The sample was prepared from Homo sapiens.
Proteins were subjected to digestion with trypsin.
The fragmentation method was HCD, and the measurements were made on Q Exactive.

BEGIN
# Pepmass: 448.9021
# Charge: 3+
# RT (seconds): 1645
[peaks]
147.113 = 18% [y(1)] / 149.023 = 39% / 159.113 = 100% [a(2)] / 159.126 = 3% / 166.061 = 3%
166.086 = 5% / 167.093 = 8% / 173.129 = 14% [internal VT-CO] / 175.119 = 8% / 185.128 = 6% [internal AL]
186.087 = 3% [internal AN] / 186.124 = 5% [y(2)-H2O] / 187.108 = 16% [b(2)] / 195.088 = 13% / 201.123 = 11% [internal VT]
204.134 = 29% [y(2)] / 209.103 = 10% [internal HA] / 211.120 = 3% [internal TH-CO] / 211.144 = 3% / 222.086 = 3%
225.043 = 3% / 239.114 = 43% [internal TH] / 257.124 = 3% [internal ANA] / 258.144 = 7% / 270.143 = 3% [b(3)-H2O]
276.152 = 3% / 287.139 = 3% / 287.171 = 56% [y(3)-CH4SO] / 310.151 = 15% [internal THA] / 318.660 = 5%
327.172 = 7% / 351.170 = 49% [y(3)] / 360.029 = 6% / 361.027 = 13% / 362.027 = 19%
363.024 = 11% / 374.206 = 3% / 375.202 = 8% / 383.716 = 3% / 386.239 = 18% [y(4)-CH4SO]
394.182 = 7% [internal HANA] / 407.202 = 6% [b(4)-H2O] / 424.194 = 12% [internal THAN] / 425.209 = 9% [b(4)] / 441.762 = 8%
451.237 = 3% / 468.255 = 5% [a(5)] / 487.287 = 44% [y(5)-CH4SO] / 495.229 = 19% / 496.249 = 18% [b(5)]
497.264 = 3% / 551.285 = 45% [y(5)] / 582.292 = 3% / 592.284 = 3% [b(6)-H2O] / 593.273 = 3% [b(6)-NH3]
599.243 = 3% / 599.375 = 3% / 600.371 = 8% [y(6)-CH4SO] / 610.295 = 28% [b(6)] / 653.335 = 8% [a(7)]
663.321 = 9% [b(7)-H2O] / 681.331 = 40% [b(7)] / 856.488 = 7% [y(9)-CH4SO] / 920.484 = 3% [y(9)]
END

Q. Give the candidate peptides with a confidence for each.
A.
#1 SVTHANALTVM[Oxidation]GK	almost certain

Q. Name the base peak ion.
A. Peak m/z 159.113 -> a(2): the first 2 residues (SV), charge 1+, minus CO.

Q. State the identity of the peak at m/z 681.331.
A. The peak at m/z 681.331 belongs to b(7), i.e. the first 7 residues (SVTHANA), charge 1+.

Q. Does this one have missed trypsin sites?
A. The peptide contains none.